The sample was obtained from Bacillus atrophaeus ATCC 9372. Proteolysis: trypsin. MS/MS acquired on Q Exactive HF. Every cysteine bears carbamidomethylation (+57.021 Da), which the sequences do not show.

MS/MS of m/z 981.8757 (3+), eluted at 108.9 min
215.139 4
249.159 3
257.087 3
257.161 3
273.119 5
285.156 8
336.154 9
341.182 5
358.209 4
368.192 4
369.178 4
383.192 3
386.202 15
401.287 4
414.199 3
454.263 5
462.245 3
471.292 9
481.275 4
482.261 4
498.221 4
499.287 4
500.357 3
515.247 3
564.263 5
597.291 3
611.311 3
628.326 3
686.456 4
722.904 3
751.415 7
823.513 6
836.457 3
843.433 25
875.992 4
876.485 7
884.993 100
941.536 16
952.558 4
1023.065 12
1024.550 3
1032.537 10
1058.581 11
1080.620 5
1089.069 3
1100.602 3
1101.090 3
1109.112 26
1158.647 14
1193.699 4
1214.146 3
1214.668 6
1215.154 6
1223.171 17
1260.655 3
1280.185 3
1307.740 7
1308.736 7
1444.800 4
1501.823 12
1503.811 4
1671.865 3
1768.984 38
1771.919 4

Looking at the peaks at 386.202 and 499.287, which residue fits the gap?
Subtraction gives 113.085, which matches the residue mass of leucine or isoleucine (L/I) (113.084).

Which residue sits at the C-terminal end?
It is arginine (R).

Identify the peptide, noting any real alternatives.
- LTNGIEVTAYIPGIGHNLQEHSVVLIR | 0.99

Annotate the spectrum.
884.993 y16²⁺; 1768.984 y16; 1109.112 y20²⁺; 1223.171 y22²⁺; 941.536 y17²⁺; 386.202 b4; 1158.647 y21²⁺; 1501.823 y13; 1023.065 y18²⁺; 1058.581 y19²⁺; 471.292 a5; 336.154 internal-TAY; 285.156 internal-NGI; 751.415 y13²⁺; 1308.736 y11+i; 876.485 y16-NH3²⁺; 1307.740 y11; 823.513 y7; 1080.620 y9; 273.119 internal-TNG; 875.992 y16-H2O²⁺; 686.456 y6; 952.558 y8; 215.139 b2; 482.261 b5-NH3; 1193.699 y10; 1444.800 y12; 358.209 a4; 481.275 b5-H2O; 499.287 b5; 401.287 y3; 368.192 b4-H2O; 369.178 b4-NH3; 722.904 y12²⁺; 414.199 internal-NGIE; 462.245 internal-PGIGH; 611.311 b6-NH3; 1100.602 y20-NH3²⁺; 628.326 b6; 500.357 y4

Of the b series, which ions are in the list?
b2, b4, b5 and b6.